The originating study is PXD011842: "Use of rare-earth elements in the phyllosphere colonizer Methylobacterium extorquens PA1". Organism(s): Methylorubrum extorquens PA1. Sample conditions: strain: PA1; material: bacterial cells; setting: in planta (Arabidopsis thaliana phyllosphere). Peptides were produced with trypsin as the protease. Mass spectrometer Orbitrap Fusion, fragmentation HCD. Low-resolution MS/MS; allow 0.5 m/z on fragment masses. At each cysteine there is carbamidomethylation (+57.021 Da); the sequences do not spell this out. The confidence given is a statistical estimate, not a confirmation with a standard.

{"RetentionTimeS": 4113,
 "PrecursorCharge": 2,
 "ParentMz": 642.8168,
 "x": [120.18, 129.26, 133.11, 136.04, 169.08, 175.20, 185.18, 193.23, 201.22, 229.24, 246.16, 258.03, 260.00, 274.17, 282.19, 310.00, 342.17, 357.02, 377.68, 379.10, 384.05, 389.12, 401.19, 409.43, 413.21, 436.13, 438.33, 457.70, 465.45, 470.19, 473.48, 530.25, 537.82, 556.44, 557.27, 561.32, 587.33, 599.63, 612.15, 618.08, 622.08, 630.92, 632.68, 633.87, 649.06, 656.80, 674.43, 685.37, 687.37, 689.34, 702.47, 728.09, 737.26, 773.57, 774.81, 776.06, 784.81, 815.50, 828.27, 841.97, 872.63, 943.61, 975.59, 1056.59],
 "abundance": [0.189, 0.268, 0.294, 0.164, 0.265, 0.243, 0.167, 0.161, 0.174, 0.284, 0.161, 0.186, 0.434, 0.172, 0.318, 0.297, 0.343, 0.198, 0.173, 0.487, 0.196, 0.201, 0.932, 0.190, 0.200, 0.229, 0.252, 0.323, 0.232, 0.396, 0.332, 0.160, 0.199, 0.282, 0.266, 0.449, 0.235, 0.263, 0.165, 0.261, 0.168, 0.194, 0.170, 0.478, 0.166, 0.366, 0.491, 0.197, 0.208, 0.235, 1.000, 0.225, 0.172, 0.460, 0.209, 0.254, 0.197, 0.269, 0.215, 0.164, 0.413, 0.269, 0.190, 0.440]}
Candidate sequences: {"(-17.03)-QVVCIDSVPER": "99%"}
Formula: C54H89N15O19S
Theoretical neutral mass: 1283.6180 Da
Cleavages seen: 7 of 10
Neutral mass: 1283.619 Da
Order not shown by the fragments: Q1-V2, S7-V8, P9-E10
Fragment ions: 175.20 -> y1, 193.23 -> b2-H2O, 282.19 -> a3, 310.00 -> b3, 401.19 -> y3, 470.19 -> b4, 537.82 -> y9^2, 587.33 -> y5, 633.87 -> p-H2O^2, 702.47 -> y6, 815.50 -> y7, 975.59 -> y8